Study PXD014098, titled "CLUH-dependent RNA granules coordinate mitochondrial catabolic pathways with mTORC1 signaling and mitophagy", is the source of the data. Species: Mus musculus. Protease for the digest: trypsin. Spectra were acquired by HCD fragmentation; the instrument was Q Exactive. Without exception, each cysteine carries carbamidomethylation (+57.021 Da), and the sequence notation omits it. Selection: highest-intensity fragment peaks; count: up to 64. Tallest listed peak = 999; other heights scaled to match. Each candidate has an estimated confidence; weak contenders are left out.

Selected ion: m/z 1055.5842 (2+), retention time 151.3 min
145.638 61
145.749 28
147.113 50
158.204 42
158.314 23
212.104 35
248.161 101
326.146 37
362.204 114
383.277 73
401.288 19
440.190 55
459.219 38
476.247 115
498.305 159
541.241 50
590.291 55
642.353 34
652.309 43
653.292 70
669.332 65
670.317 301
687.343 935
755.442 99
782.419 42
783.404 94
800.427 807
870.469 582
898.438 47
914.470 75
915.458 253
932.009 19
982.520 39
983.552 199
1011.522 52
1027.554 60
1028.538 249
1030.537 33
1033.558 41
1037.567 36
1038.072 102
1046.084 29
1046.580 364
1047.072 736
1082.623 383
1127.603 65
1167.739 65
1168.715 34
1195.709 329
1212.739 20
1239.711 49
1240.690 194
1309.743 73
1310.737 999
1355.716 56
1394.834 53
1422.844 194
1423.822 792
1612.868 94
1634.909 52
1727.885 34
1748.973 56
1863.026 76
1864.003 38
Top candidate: LIRDGSIDLVIN(+0.98)LPNNNTK - 0.99
Chemical formula: C91H156N26O31; Monoisotopic mass: 2109.1430 Da; Error: +5.1 ppm; Share of listed intensity explained: 87%; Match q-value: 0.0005; Protein: Carbamoyl-phosphate synthase [ammonia], mitochondrial (Cps1, Q8C196); Location: 1426-1444; Organism: Mus musculus; Order not fixed by the main ion series: L1-R3, G5-S6
Matched peaks: {"147.113": "y1", "212.104": "internal-PN", "248.161": "y2", "326.146": "internal-PNN", "362.204": "y3", "383.277": "b3", "440.190": "internal-PNNN", "459.219": "y4-NH3", "476.247": "y4", "498.305": "b4", "541.241": "internal-PNNNT", "590.291": "y5", "642.353": "b6", "669.332": "y6-H2O", "670.317": "y6-NH3", "687.343": "y6", "755.442": "b7", "782.419": "y7-H2O", "783.404": "y7-NH3", "800.427": "y7", "870.469": "b8", "915.458": "y8", "932.009": "b17++", "982.520": "b18++", "983.552": "b9", "1011.522": "y9-NH3", "1028.538": "y9", "1046.580": "parent-H2O++", "1047.072": "parent-NH3++", "1082.623": "b10", "1127.603": "y10", "1195.709": "b11", "1240.690": "y11", "1310.737": "b12", "1355.716": "y12", "1423.822": "b13", "1612.868": "y15", "1634.909": "b15", "1727.885": "y16", "1748.973": "b16"}